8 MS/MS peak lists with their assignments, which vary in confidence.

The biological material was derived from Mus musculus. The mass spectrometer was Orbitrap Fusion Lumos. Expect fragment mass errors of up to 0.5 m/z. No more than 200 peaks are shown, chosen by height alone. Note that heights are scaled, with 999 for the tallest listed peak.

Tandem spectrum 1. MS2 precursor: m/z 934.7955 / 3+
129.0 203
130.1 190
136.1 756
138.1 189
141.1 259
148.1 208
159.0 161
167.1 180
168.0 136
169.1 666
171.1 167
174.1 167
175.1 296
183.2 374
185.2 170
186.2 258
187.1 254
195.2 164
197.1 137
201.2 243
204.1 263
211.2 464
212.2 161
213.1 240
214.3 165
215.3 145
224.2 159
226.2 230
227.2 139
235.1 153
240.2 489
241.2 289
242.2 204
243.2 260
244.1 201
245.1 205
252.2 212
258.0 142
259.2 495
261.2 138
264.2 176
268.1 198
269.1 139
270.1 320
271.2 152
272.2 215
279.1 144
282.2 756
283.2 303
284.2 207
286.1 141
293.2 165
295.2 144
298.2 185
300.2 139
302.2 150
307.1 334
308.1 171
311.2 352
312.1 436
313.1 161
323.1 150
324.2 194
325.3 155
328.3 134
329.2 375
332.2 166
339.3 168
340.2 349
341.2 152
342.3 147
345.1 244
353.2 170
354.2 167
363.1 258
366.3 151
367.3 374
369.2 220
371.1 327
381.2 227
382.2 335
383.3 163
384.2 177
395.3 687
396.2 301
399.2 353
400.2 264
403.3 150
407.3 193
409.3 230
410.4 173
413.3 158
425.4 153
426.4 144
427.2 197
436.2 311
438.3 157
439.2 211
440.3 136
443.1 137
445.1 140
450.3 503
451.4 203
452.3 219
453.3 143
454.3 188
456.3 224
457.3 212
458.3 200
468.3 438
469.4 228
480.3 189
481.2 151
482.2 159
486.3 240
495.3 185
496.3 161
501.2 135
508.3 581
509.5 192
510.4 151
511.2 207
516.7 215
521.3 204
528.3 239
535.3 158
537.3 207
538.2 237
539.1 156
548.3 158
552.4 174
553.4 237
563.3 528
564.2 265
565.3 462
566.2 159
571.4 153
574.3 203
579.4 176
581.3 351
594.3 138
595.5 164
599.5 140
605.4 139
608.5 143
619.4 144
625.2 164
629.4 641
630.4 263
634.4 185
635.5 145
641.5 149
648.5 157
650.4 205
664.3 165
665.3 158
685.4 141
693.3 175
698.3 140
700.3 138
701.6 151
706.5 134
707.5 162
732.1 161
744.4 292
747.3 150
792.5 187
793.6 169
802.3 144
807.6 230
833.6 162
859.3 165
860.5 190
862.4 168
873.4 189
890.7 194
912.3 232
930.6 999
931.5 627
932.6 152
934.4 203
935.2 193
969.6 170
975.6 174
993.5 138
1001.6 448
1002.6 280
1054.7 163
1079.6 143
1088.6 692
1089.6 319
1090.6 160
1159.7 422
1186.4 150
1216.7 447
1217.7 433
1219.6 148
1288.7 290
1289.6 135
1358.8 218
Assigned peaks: no ion series assigned
What it could be: unidentified

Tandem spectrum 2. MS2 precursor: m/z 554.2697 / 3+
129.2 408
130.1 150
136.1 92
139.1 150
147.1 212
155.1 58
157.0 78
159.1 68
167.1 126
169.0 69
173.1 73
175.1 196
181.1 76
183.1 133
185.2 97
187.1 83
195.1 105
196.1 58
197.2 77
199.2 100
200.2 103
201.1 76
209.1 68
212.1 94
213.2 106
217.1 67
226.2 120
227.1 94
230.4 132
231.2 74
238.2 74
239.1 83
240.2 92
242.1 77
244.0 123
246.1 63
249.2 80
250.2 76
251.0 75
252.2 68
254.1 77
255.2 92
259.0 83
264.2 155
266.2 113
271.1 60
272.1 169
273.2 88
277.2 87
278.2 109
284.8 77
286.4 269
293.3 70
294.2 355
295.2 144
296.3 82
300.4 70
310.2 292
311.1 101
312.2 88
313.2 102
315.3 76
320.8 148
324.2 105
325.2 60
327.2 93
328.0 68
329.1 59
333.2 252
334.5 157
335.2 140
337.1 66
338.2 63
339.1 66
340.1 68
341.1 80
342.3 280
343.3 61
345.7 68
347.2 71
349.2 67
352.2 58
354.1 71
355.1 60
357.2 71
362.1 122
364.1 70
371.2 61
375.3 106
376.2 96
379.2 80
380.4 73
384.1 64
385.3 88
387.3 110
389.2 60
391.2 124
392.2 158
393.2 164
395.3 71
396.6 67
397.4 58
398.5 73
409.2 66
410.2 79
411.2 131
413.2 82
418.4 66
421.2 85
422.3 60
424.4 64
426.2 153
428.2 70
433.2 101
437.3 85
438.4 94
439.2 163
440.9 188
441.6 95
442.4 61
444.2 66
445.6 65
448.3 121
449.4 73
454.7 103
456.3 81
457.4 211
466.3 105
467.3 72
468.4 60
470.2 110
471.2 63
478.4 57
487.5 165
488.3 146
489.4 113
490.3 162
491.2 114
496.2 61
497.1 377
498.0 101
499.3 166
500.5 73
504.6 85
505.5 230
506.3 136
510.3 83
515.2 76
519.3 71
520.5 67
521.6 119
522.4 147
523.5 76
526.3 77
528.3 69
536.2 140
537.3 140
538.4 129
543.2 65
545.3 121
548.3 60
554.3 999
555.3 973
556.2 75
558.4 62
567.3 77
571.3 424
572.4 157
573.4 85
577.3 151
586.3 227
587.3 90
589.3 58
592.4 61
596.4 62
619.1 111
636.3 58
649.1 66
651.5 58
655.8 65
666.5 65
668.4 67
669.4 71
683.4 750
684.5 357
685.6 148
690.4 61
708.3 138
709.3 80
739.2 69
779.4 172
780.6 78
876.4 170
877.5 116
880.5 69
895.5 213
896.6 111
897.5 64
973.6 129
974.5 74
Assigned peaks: 175.1 y1+, 272.1 y2+, 385.3 y3+, 499.3 y5+, 586.3 y6+, 683.4 y7+, 342.3 y7++, 895.5 y9+, 497.1 y10++, 294.2 b2+, 669.4 b5+, 571.3 b5-H3PO4+, 286.4 b5-H3PO4++, 668.4 b6-H3PO4+, 129.2 a1+, 266.2 a2+, 572.4 b5-H3PO4+ isotope, 896.6 y9+ isotope
What it could be:
* RHPPT[Phospho]PPDPSGGLPR (near certain)
Modified residues: phosphorylation on T5; Theoretical neutral mass: 1659.7883 Da; Explained intensity: 19%; Bonds covered: 9 of 14; From protein: Gamma-aminobutyric acid type B receptor subunit 1 (Gabbr1, Q9WV18); Location: 925-939

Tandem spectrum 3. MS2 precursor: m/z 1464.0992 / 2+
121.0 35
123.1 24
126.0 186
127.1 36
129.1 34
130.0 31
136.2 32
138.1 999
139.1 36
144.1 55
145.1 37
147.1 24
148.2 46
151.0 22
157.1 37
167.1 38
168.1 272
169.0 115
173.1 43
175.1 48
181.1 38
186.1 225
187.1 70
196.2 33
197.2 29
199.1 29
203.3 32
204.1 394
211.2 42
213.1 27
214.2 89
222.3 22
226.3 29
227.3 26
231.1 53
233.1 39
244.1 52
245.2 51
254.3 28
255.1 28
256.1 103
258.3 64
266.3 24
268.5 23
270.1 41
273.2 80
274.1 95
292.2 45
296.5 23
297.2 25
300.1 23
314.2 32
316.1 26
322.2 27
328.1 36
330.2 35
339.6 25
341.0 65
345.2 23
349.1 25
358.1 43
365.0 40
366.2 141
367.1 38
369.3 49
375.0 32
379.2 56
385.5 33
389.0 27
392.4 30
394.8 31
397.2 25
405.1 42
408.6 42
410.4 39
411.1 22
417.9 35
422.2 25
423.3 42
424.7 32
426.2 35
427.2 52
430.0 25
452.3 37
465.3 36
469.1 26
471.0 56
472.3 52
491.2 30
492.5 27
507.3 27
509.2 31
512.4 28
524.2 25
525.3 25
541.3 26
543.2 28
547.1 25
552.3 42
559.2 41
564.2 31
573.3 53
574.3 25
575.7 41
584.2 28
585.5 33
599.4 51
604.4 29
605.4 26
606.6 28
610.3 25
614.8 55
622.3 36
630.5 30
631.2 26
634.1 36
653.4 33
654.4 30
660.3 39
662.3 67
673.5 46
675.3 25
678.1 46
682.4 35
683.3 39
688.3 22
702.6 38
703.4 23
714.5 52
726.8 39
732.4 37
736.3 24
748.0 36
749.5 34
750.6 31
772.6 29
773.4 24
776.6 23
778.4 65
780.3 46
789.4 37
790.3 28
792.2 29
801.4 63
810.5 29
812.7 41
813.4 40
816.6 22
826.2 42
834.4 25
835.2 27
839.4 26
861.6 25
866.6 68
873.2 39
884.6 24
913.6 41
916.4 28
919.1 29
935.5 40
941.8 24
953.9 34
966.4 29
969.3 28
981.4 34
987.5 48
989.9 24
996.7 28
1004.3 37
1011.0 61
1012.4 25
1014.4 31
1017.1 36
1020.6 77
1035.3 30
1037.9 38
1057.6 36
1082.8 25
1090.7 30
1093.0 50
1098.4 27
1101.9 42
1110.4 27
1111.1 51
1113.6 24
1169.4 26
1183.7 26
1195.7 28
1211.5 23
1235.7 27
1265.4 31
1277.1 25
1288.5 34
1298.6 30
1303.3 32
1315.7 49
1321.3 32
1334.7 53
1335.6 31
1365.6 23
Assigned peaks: no ion series assigned
What it could be: unassigned

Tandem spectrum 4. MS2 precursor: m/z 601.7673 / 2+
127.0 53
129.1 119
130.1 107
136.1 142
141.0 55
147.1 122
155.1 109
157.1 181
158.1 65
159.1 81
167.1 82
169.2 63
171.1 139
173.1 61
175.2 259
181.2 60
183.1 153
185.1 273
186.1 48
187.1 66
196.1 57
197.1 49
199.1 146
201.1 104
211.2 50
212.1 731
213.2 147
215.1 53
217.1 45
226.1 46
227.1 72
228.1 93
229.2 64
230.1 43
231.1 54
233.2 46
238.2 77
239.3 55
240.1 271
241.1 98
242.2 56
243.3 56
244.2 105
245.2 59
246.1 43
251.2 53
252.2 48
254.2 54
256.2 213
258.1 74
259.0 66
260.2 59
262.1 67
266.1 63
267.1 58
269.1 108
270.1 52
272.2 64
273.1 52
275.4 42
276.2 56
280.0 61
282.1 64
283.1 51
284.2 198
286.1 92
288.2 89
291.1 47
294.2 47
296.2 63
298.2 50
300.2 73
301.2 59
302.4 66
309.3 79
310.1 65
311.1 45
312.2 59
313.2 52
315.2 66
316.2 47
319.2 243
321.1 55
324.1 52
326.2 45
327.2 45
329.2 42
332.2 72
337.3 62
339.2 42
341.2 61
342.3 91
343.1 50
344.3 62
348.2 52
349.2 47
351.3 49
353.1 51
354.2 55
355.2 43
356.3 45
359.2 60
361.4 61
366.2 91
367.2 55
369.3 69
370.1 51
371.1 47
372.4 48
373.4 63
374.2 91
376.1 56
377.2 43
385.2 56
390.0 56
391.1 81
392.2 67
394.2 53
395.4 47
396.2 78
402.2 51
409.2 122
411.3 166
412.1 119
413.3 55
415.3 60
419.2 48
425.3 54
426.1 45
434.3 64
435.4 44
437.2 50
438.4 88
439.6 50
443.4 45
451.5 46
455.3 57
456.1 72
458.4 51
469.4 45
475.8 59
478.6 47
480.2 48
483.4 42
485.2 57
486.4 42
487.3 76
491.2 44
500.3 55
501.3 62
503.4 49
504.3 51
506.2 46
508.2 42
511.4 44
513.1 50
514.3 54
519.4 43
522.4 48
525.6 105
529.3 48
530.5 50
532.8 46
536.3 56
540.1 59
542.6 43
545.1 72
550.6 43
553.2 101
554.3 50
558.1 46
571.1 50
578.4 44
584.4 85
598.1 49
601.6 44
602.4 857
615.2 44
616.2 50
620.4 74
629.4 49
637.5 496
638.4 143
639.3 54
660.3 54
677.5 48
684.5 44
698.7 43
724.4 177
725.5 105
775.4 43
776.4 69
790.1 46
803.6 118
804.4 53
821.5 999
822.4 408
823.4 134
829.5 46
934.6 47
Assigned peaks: 175.2 y1+, 409.2 y3+, 637.5 y5+, 319.2 y5++, 724.4 y6+, 821.5 y7+, 411.3 y7++, 934.6 y8+, 269.1 b2+, 157.1 y1-H2O+, 171.1 b2-H3PO4+, 284.2 b3-H3PO4+, 638.4 y5+ isotope, 725.5 y6+ isotope, 822.4 y7+ isotope
What it could be:
* TS[Phospho]LPSPMFSR (likely)
* T[Phospho]SLPSPMFSR (long shot)
Same sequence; the site is what is uncertain.
From protein: Oxysterol-binding protein-related protein 1 (Osbpl1a, Q91XL9); Location: 535-544

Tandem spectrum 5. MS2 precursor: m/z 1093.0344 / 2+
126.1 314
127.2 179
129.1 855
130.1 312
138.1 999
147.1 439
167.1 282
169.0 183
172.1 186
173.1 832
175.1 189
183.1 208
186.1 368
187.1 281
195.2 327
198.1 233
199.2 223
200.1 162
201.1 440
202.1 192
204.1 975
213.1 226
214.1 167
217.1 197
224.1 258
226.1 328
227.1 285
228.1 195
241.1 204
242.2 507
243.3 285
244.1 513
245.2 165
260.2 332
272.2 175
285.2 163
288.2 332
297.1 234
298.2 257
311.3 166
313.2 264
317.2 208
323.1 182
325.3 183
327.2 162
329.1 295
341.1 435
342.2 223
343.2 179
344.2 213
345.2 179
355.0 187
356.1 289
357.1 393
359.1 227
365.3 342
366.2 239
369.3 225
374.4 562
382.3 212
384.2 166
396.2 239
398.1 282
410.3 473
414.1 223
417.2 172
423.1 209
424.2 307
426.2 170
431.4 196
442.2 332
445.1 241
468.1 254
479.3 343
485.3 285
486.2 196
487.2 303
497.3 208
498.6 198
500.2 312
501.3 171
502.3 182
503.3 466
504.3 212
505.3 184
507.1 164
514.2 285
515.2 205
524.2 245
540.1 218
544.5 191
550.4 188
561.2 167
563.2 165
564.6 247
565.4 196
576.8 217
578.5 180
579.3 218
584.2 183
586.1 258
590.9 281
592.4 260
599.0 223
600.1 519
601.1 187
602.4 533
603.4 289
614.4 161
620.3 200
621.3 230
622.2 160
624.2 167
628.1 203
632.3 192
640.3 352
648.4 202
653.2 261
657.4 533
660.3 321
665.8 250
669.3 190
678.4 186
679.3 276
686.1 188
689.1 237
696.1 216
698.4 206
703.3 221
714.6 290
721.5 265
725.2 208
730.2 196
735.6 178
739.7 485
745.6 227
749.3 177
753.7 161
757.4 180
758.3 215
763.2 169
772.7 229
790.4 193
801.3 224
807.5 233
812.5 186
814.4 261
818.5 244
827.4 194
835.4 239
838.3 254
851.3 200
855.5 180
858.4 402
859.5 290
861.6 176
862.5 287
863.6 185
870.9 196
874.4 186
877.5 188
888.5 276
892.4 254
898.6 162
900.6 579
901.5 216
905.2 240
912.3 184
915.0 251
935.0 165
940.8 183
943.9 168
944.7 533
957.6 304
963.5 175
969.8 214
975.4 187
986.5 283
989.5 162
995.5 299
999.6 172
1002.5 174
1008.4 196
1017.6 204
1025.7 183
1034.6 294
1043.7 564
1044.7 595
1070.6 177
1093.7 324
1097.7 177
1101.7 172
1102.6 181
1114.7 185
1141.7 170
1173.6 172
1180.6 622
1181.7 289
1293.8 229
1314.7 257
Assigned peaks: 147.1 y1+, 260.2 y2+, 374.4 y3+, 503.3 y4+, 602.4 y5+, 858.4 y8+, 986.5 y9+, 1043.7 y10+, 1180.6 y11+, 201.1 b2+, 288.2 b3+, 442.2 b5+, 892.4 b9+, 129.1 y1-H2O+, 242.2 y2-H2O+, 183.1 b2-H2O+, 424.2 b5-H2O+, 874.4 b9-H2O+, 173.1 a2+, 504.3 y4+ isotope, 1181.7 y11+ isotope
What it could be:
* TVSPGSVS[Phospho]PIHGQGQAVENLK (toss-up)
* TVSPGS[Phospho]VSPIHGQGQAVENLK (toss-up)
* TVS[Phospho]PGSVSPIHGQGQAVENLK (long shot)
Same sequence; the site is what is uncertain.
From protein: Intersectin-2 (Itsn2, Q9Z0R6); Location: 836-856

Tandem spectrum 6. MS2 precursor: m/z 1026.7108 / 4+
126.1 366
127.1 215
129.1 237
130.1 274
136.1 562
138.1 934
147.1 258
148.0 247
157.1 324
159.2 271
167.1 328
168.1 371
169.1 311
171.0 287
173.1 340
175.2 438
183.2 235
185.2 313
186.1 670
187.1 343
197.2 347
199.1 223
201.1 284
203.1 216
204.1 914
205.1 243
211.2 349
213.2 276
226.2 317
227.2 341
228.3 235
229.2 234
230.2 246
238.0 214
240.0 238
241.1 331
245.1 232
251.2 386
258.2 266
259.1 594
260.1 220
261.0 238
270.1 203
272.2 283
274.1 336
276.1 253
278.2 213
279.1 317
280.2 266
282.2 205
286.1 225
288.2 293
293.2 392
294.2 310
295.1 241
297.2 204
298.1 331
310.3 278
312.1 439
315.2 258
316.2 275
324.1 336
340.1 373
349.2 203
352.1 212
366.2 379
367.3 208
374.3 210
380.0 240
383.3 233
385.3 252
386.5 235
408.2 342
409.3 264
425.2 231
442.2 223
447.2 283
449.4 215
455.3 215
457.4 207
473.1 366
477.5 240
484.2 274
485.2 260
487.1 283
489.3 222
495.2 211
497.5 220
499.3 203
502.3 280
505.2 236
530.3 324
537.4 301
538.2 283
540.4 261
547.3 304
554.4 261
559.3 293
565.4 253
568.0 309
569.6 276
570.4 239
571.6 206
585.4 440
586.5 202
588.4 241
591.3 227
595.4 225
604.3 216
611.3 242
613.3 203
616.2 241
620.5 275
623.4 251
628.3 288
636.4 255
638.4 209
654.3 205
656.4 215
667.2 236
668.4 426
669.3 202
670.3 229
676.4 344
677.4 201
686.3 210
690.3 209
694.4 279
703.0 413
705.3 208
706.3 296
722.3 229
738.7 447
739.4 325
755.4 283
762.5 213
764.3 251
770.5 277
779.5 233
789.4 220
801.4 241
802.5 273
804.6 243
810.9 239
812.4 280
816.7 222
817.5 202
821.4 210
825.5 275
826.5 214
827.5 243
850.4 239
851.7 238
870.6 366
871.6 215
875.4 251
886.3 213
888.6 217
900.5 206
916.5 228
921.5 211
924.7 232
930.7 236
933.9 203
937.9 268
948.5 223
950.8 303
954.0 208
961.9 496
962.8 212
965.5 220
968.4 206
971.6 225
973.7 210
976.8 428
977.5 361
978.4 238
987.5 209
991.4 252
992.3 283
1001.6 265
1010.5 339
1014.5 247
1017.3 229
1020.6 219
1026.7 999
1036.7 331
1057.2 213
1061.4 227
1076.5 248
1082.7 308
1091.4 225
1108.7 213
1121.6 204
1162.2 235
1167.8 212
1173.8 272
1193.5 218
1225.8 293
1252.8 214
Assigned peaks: no ion series assigned
What it could be: unassigned

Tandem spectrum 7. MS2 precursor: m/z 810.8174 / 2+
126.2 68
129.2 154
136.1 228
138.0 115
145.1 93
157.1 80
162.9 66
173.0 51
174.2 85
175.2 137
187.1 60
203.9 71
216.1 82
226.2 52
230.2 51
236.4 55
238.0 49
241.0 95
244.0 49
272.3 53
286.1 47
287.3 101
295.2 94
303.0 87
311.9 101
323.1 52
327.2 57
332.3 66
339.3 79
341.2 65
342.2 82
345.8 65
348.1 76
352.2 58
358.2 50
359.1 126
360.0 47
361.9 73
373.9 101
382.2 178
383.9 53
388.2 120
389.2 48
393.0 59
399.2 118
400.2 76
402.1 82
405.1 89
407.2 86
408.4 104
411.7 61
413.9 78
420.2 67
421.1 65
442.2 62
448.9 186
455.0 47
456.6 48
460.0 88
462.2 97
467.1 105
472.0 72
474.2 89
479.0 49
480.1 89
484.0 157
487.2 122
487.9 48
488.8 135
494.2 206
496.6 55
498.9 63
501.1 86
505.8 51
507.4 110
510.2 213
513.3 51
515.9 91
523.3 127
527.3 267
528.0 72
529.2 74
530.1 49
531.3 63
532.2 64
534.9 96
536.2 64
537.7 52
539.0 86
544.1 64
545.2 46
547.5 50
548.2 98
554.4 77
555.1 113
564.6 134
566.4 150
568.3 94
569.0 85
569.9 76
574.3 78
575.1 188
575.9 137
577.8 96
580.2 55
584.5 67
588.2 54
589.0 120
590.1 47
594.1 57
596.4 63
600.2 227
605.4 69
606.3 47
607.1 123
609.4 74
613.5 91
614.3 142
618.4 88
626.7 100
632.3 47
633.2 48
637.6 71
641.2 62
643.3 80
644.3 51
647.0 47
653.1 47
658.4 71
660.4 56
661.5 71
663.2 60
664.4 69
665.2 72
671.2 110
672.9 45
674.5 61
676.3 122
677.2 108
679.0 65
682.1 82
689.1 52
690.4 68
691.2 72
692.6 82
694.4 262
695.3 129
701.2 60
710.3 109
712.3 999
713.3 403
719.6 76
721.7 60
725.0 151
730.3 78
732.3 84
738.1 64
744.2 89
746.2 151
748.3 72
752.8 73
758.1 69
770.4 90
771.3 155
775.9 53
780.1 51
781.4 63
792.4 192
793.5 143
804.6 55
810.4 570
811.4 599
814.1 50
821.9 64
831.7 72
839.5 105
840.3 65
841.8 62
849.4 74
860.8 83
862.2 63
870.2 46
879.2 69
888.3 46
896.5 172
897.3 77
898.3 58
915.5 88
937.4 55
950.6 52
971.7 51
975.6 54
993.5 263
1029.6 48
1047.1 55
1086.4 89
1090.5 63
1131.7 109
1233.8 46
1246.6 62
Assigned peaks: 175.2 y1+, 399.2 y3+, 527.3 y4+, 614.3 y5+, 839.5 y7+, 896.5 y8+, 448.9 y8++, 993.5 y9+, 295.2 y2-NH3+, 382.2 y3-NH3+, 510.2 y4-NH3+, 241.0 b2-H2O+, 781.4 b8-H3PO4+, 600.2 a5+, 840.3 y7+ isotope, 897.3 y8+ isotope
What it could be:
* EEDSS[Phospho]PGPQSQSHR (toss-up)
* EEDS[Phospho]SPGPQSQSHR (toss-up)
Same sequence; the site is what is uncertain.
From protein: U2 small nuclear ribonucleoprotein auxiliary factor 35 kDa subunit-related protein 2-like (Zrsr2-ps1, Q64707); Location: 414-427

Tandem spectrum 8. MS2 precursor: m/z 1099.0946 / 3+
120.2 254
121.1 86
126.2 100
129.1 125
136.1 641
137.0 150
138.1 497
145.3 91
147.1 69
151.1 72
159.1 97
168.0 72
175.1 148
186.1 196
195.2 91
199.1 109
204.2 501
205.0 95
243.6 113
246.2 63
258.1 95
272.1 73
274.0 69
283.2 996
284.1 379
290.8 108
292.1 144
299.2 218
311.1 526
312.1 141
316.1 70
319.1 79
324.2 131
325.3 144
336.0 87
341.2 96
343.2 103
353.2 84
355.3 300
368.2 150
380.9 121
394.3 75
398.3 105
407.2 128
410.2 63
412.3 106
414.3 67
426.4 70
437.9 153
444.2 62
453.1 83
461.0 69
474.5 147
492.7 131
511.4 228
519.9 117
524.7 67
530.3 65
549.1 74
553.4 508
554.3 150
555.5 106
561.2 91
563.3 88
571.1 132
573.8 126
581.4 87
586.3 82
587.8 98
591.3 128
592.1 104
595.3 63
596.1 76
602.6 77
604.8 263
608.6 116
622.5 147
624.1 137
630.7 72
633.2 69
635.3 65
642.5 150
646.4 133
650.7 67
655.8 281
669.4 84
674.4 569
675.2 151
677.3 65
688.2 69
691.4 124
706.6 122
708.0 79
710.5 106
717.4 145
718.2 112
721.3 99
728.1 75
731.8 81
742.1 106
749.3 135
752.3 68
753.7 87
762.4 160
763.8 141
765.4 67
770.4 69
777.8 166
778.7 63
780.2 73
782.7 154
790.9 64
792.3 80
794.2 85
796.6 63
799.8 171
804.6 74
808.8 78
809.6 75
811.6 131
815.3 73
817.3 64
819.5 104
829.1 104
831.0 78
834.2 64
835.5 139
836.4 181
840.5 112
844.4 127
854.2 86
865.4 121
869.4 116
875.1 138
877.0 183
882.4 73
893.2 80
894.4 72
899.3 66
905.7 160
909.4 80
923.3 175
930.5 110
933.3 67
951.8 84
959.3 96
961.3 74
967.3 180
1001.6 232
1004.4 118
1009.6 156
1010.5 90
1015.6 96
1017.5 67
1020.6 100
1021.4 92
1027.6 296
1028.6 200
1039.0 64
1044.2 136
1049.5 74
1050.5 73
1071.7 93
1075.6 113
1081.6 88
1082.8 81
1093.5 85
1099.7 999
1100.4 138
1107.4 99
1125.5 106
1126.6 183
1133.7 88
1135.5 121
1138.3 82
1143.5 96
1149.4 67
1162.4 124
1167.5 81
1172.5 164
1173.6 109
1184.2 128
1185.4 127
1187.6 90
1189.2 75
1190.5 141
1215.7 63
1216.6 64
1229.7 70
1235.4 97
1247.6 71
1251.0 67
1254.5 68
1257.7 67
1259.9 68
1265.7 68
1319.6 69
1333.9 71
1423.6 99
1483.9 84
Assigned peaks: no ion series assigned
What it could be: unknown